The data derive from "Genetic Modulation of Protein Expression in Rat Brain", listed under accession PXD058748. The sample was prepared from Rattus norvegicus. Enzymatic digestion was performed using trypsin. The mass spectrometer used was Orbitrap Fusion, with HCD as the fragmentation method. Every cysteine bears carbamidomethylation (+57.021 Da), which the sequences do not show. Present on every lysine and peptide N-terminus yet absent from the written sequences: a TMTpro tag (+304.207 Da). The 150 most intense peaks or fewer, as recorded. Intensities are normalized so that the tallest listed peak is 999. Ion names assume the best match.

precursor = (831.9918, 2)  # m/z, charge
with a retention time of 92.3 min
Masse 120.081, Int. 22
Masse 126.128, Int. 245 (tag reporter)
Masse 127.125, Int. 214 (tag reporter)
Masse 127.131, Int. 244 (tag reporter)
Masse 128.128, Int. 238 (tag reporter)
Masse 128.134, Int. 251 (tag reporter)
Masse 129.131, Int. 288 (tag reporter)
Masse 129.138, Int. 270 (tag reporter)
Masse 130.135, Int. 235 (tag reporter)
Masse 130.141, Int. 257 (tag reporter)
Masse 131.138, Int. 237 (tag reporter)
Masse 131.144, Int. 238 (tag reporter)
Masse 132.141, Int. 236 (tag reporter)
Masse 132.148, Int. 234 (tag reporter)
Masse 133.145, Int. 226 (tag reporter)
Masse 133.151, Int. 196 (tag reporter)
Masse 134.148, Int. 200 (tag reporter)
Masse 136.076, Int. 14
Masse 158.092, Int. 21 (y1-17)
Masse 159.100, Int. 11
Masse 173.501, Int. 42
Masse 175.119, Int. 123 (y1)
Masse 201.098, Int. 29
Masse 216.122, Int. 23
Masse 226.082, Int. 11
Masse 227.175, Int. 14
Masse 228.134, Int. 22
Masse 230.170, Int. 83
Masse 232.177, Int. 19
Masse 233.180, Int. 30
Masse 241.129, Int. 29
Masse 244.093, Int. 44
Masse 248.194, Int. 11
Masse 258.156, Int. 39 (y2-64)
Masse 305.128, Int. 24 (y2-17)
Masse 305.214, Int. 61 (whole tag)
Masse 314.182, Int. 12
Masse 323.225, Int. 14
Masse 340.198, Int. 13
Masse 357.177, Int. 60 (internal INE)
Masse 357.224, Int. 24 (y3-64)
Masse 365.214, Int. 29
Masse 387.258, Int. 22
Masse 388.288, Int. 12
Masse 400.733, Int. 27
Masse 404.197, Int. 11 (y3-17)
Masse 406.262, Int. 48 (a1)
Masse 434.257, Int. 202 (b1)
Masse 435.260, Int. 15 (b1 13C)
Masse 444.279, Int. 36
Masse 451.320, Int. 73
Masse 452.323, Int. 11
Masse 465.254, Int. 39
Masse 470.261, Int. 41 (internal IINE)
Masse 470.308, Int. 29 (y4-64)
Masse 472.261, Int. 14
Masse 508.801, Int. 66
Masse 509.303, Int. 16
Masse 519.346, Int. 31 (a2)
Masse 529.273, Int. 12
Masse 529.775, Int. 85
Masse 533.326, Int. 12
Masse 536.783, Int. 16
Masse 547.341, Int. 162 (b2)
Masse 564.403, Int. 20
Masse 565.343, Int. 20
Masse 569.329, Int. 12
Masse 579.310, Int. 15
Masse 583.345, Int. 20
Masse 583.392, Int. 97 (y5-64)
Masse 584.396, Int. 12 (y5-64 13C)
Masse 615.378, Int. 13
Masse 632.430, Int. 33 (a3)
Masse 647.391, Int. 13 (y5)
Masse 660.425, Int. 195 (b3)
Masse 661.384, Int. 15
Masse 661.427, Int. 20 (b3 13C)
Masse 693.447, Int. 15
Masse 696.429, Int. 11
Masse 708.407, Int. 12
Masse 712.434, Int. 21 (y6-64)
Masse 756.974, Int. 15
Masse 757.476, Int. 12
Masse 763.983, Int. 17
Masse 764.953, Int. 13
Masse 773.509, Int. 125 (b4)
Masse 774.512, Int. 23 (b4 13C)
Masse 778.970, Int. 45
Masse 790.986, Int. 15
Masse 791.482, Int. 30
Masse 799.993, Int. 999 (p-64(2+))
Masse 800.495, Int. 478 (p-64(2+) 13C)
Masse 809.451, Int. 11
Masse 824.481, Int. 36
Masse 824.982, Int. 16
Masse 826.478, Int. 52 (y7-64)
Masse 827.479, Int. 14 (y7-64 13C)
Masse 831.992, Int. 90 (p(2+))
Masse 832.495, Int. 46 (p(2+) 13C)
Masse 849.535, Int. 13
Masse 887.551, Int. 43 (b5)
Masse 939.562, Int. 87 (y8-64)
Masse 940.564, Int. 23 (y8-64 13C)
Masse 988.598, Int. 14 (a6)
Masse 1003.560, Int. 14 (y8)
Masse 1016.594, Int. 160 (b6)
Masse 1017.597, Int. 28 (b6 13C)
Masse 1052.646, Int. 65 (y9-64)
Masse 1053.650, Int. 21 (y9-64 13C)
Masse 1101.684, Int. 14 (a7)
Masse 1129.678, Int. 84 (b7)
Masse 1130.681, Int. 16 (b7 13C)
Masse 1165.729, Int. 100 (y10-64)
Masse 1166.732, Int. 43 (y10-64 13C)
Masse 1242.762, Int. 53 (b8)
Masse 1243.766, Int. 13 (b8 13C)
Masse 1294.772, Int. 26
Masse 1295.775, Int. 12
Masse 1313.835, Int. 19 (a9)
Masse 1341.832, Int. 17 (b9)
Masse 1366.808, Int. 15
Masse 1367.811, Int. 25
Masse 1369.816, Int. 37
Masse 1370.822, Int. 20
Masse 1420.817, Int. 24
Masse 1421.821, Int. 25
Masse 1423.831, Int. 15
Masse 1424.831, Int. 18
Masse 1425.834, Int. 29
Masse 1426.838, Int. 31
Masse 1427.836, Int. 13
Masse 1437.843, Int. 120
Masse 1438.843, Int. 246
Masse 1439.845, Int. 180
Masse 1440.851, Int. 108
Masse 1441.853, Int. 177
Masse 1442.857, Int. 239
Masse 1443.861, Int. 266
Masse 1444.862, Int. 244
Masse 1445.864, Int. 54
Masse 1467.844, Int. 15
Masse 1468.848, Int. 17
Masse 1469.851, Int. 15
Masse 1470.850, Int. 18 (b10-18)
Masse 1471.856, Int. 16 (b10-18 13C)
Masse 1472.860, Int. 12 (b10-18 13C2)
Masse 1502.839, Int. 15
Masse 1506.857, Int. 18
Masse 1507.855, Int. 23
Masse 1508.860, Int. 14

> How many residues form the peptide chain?
11 residues long.

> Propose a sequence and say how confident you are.
#1 ELIINEILVM[Oxidation]R	firm